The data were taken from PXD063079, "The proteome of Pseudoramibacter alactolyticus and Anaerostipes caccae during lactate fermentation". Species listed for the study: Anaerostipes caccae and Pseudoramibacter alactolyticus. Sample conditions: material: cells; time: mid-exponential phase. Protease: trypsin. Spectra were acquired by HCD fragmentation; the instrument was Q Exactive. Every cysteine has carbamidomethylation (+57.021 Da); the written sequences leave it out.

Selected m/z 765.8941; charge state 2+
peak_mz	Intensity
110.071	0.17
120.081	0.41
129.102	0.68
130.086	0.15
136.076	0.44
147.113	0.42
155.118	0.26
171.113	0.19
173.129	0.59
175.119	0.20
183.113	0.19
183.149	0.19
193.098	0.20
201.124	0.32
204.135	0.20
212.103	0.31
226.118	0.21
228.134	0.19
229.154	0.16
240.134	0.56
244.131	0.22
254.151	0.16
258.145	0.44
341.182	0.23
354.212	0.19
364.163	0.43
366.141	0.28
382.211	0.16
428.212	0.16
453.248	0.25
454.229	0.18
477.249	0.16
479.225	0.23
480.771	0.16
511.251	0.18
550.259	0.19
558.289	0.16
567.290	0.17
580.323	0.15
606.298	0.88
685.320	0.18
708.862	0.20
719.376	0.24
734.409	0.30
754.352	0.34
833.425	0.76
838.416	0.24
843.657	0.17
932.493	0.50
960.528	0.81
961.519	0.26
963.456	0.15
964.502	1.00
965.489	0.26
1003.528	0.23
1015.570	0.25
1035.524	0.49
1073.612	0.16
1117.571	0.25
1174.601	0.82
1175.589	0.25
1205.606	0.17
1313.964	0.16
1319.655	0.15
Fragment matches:
  147.11 y1
  204.14 y2
  364.16 y3
  477.25 y4
  754.35 y7
  964.50 y9
  1035.52 y10
  1319.66 y14
  708.86 y15^2
  212.10 b2
  567.29 b7
  129.10 y1-H2O
  130.09 y1-NH3
  366.14 b5-NH3
  479.23 b6-NH3
  550.26 b7-NH3
  228.13 GGL internal
  382.21 PGGGL internal
  453.25 PGGGLA internal
  136.08 immonium Y
Top hit: NPGGGLAPIGGYICGK
P(correct): 99%
Not ruled out: n/a
Modifications: only the fixed ones; Formula: C67H107N19O20S; Monoisotopic mass: 1529.7660 Da; Error: +5.0 ppm; Share of listed intensity explained: 33%; Bonds covered: 9 of 15; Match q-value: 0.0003; From protein: Aluminum resistance protein (ANACAC_00320, B0M9U7); Neutral mass: 1529.774 Da